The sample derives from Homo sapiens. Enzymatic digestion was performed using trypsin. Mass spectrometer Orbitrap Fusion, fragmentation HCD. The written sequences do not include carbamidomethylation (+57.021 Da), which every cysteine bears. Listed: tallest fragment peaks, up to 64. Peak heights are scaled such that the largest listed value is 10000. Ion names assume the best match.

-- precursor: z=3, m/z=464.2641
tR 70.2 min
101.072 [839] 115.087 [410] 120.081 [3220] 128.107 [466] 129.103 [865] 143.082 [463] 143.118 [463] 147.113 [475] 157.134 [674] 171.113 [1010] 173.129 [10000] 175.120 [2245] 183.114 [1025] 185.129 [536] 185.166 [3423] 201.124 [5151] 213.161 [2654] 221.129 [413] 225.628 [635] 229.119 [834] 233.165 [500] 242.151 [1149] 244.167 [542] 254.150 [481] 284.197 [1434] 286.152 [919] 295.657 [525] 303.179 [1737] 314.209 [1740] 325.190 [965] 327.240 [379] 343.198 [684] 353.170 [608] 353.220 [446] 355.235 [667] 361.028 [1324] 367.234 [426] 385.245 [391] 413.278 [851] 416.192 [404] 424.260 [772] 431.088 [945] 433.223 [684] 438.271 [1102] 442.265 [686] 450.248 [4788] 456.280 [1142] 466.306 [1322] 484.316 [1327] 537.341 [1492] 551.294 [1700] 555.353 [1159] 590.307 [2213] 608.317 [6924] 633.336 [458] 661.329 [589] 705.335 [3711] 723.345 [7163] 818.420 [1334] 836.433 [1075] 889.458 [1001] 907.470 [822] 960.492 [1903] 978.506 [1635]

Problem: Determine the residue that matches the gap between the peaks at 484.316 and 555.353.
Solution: Between the peaks lies a gap of 71.037, matching alanine (A), for which the residue mass is 71.037.

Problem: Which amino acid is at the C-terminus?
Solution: R, arginine.

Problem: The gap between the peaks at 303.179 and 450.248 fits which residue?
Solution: Subtraction gives 147.069, which matches the residue mass of phenylalanine (F) (147.068).

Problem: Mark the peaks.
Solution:
175.120  y(1)
303.179  y(2)
450.248  y(3)
225.628  y(3)++
551.294  y(4)
608.317  y(5)
723.345  y(6)
836.433  y(7)
907.470  y(8)
978.506  y(9)
201.124  b(2)
314.209  b(3)
413.278  b(4)
484.316  b(5)
555.353  b(6)
286.152  y(2)-NH3
433.223  y(3)-NH3
590.307  y(5)-H2O
295.657  y(5)-H2O++
705.335  y(6)-H2O
353.170  y(6)-H2O++
818.420  y(7)-H2O
889.458  y(8)-H2O
960.492  y(9)-H2O
183.114  b(2)-H2O
466.306  b(5)-H2O
537.341  b(6)-H2O
173.129  a(2)
115.087  internal AA-CO
143.082  internal AA
143.118  internal VA-CO
157.134  internal AL-CO
171.113  internal VA
185.129  internal AL
185.166  internal VI-CO
213.161  internal VI
229.119  internal LD
242.151  internal VAA
284.197  internal IVA
355.235  internal IVAA
101.072  imm Q
120.081  imm F

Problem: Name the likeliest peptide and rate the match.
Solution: TVIVAALDGTFQR
Assignment confidence: very high, 99%

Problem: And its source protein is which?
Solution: Thymidine kinase, cytosolic (TK1, P04183), residues 118 to 130.

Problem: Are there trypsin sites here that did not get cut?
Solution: None were missed.